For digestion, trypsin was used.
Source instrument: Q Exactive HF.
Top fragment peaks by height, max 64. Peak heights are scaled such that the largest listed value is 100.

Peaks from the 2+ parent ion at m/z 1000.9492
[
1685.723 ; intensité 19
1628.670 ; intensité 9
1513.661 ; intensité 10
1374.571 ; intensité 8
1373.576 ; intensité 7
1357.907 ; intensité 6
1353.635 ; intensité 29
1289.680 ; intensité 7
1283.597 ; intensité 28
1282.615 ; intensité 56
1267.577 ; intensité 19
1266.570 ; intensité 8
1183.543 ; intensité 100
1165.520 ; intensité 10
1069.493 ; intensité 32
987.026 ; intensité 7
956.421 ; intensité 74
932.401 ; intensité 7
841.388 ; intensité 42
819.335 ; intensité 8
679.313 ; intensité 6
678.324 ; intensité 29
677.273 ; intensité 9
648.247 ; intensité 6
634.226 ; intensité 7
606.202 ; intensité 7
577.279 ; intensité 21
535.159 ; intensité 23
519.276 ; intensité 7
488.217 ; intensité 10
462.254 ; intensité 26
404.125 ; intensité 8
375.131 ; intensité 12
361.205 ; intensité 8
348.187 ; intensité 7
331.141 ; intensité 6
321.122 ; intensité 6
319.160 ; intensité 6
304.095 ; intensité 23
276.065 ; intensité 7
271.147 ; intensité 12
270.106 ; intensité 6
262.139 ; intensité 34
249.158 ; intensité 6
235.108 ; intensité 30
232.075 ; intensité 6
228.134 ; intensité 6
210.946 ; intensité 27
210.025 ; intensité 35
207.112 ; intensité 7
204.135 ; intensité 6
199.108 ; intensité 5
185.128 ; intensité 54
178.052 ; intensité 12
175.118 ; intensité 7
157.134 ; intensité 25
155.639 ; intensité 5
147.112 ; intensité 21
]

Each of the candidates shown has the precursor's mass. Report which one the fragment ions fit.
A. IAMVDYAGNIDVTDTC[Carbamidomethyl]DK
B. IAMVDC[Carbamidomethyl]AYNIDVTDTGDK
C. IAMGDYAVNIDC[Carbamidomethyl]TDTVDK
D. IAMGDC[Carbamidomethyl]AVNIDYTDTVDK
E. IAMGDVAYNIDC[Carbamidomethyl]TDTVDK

Option D. Totals of matched b and y ions: 4 for A, 6 for B, 10 for C, 18 for D and 10 for E.

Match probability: 99%
Peak annotations: 147.112: y1; 157.134: a2; 185.128: b2; 228.134: int(NI); 232.075: int(C[Carbamidomethyl]A); 262.139: y2; 276.065: int(DC[Carbamidomethyl]); 304.095: int(MGD); 331.141: int(C[Carbamidomethyl]AV); 361.205: y3; 375.131: int(AMGD); 462.254: y4; 488.217: b5; 577.279: y5; 648.247: b6; 678.324: y6; 841.388: y7; 932.401: b9; 956.421: y8; 1069.493: y9; 1165.520: y10-H2O; 1183.543: y10; 1282.615: y11; 1353.635: y12; 1513.661: y13; 1685.723: y15